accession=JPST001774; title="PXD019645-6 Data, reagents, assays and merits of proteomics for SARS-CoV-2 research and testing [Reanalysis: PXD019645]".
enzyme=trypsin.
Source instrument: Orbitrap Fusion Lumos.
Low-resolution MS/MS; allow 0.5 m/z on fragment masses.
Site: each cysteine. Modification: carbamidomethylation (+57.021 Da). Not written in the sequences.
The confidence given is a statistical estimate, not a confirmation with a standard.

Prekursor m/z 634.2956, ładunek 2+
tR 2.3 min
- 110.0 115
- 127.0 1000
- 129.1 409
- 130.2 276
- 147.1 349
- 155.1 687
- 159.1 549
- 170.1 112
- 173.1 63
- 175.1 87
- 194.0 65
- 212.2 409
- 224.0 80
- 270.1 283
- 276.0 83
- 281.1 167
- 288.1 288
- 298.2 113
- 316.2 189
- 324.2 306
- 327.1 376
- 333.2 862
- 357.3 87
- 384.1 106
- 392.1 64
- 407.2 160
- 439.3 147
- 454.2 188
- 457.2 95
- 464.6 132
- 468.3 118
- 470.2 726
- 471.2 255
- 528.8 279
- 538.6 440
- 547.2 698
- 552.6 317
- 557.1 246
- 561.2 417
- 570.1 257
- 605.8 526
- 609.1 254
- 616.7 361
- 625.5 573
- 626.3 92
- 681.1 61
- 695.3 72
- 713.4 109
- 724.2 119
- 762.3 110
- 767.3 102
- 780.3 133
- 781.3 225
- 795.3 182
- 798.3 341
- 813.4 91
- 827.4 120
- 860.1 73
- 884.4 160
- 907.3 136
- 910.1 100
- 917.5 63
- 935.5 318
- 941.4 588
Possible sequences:
#1 GPGDGGNKDHWK, 99%
Modifications: none
Chemical formula: C54H78N18O18
Monoisotopic mass: 1266.5741 Da
Matched intensity: 61%
Bond coverage: 10 of 11
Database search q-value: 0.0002
Measured neutral mass: 1266.577 Da
Order not shown by the fragments: K8-D9
Peaks accounted for:
127.0,a2
333.2,y2
470.2,y3
155.1,b2
941.4,y8
625.5,precursor-H2O(2+)
159.1,immonium W
605.8,y11(2+)
561.2,b11(2+)
212.2,b3
129.1,y1-H2O
327.1,b4
147.1,y1
798.3,b9
935.5,b10
528.8,y9(2+)
471.2,y3 isotope
781.3,b9-NH3
316.2,y2-NH3
884.4,y7
780.3,b9-H2O
827.4,y6
468.3,b10(2+)
110.0,immonium H
713.4,y5
384.1,b5
695.3,y5-H2O
194.0,b3-H2O
917.5,b10-H2O